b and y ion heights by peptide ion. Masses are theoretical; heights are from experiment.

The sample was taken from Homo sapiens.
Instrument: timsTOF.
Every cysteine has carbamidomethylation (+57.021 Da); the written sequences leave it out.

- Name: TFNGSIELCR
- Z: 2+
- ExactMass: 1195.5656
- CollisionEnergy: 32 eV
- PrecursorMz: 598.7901
mz;Rel. Int. (%);assignment
249.12;34.2;b2
335.15;24.6;y2
448.23;23.6;y3
577.28;17.2;y4
620.30;42.3;b6
690.36;45.1;y5
749.35;26.4;b7
777.39;25.7;y6
834.41;46.1;y7
862.43;21.8;b8
948.46;100.0;y8
1095.53;35.9;y9

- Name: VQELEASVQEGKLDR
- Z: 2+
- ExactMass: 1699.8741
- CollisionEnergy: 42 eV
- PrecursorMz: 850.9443
mz;Rel. Int. (%);assignment
357.18;47.1;b3
470.26;89.9;b4
588.35;68.1;y5
599.30;37.8;b5
670.34;31.9;b6
717.39;58.0;y6
757.37;40.3;b7
845.45;42.0;y7
944.52;100.0;y8
1031.55;27.7;y9
1102.59;25.2;y10
1231.63;40.3;y11
1298.66;40.3;b12
1473.75;34.4;y13

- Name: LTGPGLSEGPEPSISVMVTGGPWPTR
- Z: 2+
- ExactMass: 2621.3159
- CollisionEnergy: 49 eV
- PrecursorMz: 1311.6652
mz;Rel. Int. (%);assignment
539.32;100.0;b6
626.35;66.2;b7
812.41;66.2;b9
871.44;48.0;y8
1038.51;100.0;b11
1287.65;58.4;y12
1335.68;72.7;b14

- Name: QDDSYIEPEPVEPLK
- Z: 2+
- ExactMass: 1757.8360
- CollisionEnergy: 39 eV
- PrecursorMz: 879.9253
mz;Rel. Int. (%);assignment
357.25;62.3;y3
359.12;43.9;b3
446.15;78.6;b4
609.22;83.7;b5
682.41;81.6;y6
851.34;87.7;b7
908.51;66.3;y8
1037.55;100.0;y9

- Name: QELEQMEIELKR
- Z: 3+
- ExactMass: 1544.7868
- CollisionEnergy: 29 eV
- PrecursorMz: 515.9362
mz;Rel. Int. (%);assignment
371.19;36.8;b3
416.30;54.4;y3
523.79;57.9;y8(2+)
545.34;79.0;y4
628.29;29.0;b5
644.85;86.0;y10(2+)
658.42;50.9;y5
759.33;100.0;b6
787.47;90.3;y6
1046.57;50.9;y8

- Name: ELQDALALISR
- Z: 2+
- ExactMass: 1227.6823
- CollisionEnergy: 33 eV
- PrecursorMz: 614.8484
mz;Rel. Int. (%);assignment
262.15;34.0;y2
375.24;30.1;y3
486.22;26.1;b4
488.32;38.2;y4
557.26;19.3;b5
559.36;100.0;y5
670.34;19.6;b6
672.44;69.6;y6
741.38;23.2;b7
743.48;24.5;y7
858.50;48.0;y8
967.55;10.1;b9
986.56;40.5;y9

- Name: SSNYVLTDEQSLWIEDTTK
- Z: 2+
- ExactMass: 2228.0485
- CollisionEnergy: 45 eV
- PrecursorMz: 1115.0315
mz;Rel. Int. (%);assignment
452.18;30.0;b4
464.24;64.5;y4
551.25;100.0;b5
593.28;47.8;y5
664.33;44.4;b6
706.36;42.8;y6
880.40;52.2;b8
892.44;46.1;y7
1005.53;22.8;y8
1009.45;40.6;b9
1092.56;68.3;y9
1137.51;28.3;b10
1220.62;28.9;y10
1224.54;36.1;b11

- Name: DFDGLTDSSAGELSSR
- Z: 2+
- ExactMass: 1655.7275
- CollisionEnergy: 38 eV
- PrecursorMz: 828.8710
mz;Rel. Int. (%);assignment
262.15;15.2;y2
263.10;45.0;b2
349.18;28.3;y3
378.13;15.2;b3
435.15;42.4;b4
462.27;100.0;y4
548.24;38.7;b5
591.31;23.0;y5
648.33;39.8;y6
649.28;26.7;b6
719.37;32.5;y7
764.31;27.2;b7
806.40;23.0;y8
893.43;28.3;y9
1008.46;30.4;y10
1109.51;22.0;y11
1195.47;17.3;b12
1222.59;64.9;y12
1279.61;39.3;y13

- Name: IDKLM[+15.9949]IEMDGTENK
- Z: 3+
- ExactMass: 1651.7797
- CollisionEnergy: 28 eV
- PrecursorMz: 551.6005
mz;Rel. Int. (%);assignment
261.16;81.5;y2
309.17;71.8;b5(2+)
357.21;37.0;b3
365.71;15.4;b6(2+)
390.20;26.4;y3
397.67;78.4;y7(2+)
430.23;52.4;b7(2+)
462.19;20.3;y8(2+)
470.30;34.8;b4
495.75;51.6;b8(2+)
518.73;40.5;y9(2+)
548.27;41.0;y5
553.27;28.6;b9(2+)
592.25;38.8;y10(2+)
617.33;56.4;b5
648.79;60.4;y11(2+)
663.29;96.9;y6
712.84;41.4;y12(2+)
730.42;18.5;b6
770.36;100.0;y13(2+)
794.33;38.8;y7
859.46;40.5;b7
923.38;28.6;y8
1036.46;37.5;y9
1183.50;22.0;y10
1296.58;16.7;y11

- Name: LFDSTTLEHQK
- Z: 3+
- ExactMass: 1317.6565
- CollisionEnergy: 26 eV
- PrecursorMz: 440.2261
mz;Rel. Int. (%);assignment
275.17;53.9;y2
376.19;47.3;b3
378.21;30.8;y6(2+)
412.23;91.7;y3
428.73;27.2;y7(2+)
472.25;53.9;y8(2+)
529.76;50.3;y9(2+)
541.27;84.0;y4
564.27;75.7;b5
603.29;49.7;y10(2+)
654.36;100.0;y5
755.40;68.1;y6
856.45;51.5;y7
943.48;42.0;y8
1058.51;46.8;y9